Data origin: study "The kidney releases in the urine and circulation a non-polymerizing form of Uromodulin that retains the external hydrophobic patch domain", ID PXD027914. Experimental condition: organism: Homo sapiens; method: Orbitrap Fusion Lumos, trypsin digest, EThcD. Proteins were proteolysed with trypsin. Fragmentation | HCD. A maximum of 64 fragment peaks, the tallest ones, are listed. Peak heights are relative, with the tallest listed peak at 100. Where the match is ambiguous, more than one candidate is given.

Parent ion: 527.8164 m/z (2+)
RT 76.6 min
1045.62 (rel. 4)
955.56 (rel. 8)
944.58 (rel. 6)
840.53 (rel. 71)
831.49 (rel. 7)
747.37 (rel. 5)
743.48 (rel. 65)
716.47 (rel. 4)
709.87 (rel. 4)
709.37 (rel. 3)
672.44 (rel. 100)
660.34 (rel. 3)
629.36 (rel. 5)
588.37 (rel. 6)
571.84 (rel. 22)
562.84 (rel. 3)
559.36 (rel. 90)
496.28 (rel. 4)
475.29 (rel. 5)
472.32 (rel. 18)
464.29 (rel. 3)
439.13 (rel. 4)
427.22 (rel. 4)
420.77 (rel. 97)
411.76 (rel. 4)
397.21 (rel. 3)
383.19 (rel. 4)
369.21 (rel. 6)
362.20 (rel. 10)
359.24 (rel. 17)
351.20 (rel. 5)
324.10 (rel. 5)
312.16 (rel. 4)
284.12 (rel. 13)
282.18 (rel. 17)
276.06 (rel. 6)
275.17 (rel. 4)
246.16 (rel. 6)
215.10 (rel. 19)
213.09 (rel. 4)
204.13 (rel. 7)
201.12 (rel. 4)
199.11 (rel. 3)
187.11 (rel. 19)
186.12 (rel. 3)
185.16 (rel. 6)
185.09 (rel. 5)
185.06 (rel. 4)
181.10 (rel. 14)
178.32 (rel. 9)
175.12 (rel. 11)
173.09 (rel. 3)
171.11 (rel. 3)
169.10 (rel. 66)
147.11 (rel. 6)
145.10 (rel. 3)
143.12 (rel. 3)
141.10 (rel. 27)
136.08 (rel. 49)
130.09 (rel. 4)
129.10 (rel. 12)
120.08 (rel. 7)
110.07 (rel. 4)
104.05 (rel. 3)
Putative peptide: VDPALSIIAR, 0.99
Elemental formula: C47H83N13O14; Monoisotopic mass: 1053.6182 Da; Share of listed intensity explained: 72%; Precursor neutral mass: 1053.618 Da; Residues whose order the peaks leave open: none
Annotated peaks:
- 141.10: int(PA-CO)
- 169.10: int(PA)
- 175.12: y(1)
- 185.09: int(DP-CO)
- 187.11: a(2)
- 201.12: int(LS)
- 213.09: int(DP)
- 215.10: b(2)
- 246.16: y(2)
- 282.18: int(PAL)
- 284.12: int(DPA)
- 312.16: b(3)
- 359.24: y(3)
- 369.21: int(PALS)
- 383.19: b(4)
- 397.21: int(DPAL)
- 411.76: y(8)-H2O²⁺
- 420.77: y(8)²⁺
- 472.32: y(4)
- 496.28: b(5)
- 559.36: y(5)
- 672.44: y(6)
- 743.48: y(7)
- 840.53: y(8)
- 955.56: y(9)